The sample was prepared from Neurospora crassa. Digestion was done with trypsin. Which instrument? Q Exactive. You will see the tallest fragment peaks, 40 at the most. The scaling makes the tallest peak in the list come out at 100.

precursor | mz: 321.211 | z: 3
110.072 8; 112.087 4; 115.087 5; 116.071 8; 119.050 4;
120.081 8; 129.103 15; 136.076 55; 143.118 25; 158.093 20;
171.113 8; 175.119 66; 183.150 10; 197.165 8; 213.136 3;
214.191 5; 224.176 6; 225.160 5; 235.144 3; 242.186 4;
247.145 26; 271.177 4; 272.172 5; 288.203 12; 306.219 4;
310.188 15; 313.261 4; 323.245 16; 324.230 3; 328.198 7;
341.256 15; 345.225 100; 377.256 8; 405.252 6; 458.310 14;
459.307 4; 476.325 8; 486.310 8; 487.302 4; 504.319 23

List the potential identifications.
KLVYIGLR (very strong)

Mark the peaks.
mz,ion
112.087,R-NH3 immonium
136.076,Y immonium
143.118,IG-CO internal
158.093,y1-NH3
171.113,IG internal
175.119,y1
214.191,a2
224.176,b2-H2O
225.160,b2-NH3
242.186,b2
271.177,y2-NH3
288.203,y2
313.261,a3
323.245,b3-H2O
324.230,b3-NH3
328.198,y3-NH3
341.256,b3
345.225,y3
458.310,y4
476.325,a4
486.310,b4-H2O
504.319,b4